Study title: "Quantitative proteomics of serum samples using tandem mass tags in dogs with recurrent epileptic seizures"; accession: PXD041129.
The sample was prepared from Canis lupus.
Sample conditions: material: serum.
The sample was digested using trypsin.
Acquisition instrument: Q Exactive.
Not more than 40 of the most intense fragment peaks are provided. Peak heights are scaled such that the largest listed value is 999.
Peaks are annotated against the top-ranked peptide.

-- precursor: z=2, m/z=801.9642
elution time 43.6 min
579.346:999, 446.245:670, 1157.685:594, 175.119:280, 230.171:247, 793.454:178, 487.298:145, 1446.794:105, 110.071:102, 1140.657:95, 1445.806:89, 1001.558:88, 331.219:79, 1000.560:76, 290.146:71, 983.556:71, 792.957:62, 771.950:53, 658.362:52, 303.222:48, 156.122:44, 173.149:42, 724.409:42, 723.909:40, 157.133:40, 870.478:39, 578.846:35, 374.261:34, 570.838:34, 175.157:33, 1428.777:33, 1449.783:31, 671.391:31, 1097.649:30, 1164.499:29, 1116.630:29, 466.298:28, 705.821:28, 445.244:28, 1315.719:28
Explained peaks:
mz,ion
175.119,y1
487.298,y4
1157.685,y8
579.346,y8(2+)
331.219,b1
446.245,b2
1116.630,b6
1315.719,b8
658.362,b8(2+)
1140.657,y8-NH3
570.838,y8-NH3(2+)
303.222,a1
792.957,precursor-H2O(2+)
793.454,precursor-NH3(2+)
671.391,int. PSK[TMT6plex]E
230.171,tag ion
Rank 1: [TMT6plex]-TDPSK[TMT6plex]EAQIR (confident, 98%)
Modified residues: a TMT 6/10/11-plex tag on the N-terminus and a TMT 6/10/11-plex tag on K5
Monoisotopic mass: 1601.9143 Da
Share of listed intensity explained: 75%
Bond coverage: 5 of 9
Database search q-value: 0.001
Species: Canis lupus
Measured neutral mass: 1601.914 Da